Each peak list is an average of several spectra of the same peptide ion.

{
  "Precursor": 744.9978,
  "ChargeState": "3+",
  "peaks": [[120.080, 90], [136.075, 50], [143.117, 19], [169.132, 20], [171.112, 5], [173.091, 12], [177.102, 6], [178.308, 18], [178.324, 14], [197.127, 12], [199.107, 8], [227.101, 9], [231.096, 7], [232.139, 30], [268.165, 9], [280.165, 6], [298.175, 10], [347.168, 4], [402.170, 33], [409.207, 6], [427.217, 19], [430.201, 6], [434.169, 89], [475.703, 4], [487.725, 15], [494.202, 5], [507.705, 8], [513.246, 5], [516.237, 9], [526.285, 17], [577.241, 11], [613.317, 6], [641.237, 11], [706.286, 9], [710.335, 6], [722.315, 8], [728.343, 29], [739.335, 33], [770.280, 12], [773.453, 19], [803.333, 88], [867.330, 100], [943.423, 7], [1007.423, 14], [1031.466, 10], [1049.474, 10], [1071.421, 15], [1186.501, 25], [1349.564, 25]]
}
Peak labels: 232.14 is y2 +GR, 347.17 is y3 +D, 494.20 is y4 +M[Oxidation], 641.24 is y5 +M[Oxidation], 770.28 is y6 +E, 867.33 is y7 +P, 434.17 is y7^2, 507.71 is y8^2 +F, 1071.42 is y9 +G, 171.11 is b2 +GL, 268.17 is b3 +P, 430.20 is y4-CH4SO, 577.24 is y5-CH4SO, 706.29 is y6-CH4SO, 803.33 is y7-CH4SO, 402.17 is y7-CH4SO^2, 475.70 is y8-CH4SO^2, 1007.42 is y9-CH4SO, 143.12 is a2, 169.13 is int. PV-CO, 197.13 is int. PV, 199.11 is int. PE-CO, 227.10 is int. PE, 231.10 is int. TE, 280.17 is int. PVT-H2O, 298.18 is int. PVT, 427.22 is int. PVTE, 526.29 is int. PVTEV, 613.32 is int. PVTEVS, 120.08 is Imm-F, 136.08 is Imm-Y
Assignment: GLPVTEVSDYTGFPEM[Oxidation]M[Oxidation]DGR
ID confidence: 99%
Other contenders: none found
Calculated monoisotopic mass: 2231.9715 Da; Backbone bonds with an ion: 10 of 19; Protein match: Bifunctional purine biosynthesis protein PurH (purH, P15639); Location: 48-67; Residues the ladder does not order: G1-L2, V4-T11, G19-R20

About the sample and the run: Sample origin: Escherichia coli. Fragmentation | HCD.